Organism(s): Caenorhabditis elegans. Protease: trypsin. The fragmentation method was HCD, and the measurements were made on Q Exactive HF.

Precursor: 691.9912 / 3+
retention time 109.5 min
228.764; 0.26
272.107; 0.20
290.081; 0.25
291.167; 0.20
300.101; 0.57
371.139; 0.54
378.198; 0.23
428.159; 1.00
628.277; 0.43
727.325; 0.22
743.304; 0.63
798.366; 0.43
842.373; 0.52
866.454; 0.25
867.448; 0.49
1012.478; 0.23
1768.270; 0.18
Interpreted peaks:
291.167: y3 +SGK
378.198: y4 +S
727.325: y7 +DSF
798.366: y8 +A
Interpretation: VKEEGTGGLEEFADSFSSGK (0.60)
Measured neutral mass: 2072.952 Da